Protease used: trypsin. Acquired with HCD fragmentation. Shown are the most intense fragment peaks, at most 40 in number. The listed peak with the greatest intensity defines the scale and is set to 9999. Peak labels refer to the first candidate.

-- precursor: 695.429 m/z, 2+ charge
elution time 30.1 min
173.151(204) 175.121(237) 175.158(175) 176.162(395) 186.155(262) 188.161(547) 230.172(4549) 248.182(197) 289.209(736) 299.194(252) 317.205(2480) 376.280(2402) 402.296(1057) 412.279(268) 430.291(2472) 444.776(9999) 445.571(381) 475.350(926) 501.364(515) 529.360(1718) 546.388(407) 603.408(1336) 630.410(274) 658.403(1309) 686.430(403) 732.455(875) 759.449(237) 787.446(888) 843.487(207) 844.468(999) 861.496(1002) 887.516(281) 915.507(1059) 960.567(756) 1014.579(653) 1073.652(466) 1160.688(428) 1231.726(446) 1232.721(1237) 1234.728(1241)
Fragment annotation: y1 +K(+229.16) (376.280) | y2 +V (475.350) | y3 +A (546.388) | y4 +G (603.408) | y5 +E (732.455) | y6 +E (861.496) | y7 +V (960.567) | y8 +L (1073.652) | b1 +(+229.16)-S (317.205) | b2 +L (430.291) | b3 +V (529.360) | b4 +E (658.403) | b5 +E (787.446) | b6 +G (844.468) | b7 +A (915.507) | b8 +V (1014.579) | y6-H2O (843.487) | b2-H2O (412.279) | a1 (289.209) | a2 (402.296) | a3 (501.364) | a4 (630.410) | a5 (759.449) | a7 (887.516) | prec-H2O++ (686.430) | cleaved tag (230.172)
Interpretation: (+229.16)-SLVEEGAVK(+229.16) (99%)
PTMs: a TMT 6/10/11-plex tag on the N-terminus and a TMT 6/10/11-plex tag on K9
Formula: C56[13C]8H110N12[15N]2O19
Share of listed intensity explained: 64%
Bonds covered: 8 of 8
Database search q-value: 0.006
Neutral mass: 1388.843 Da
Peptide ends: one end was not made by the enzyme
Residues whose order the peaks leave open: none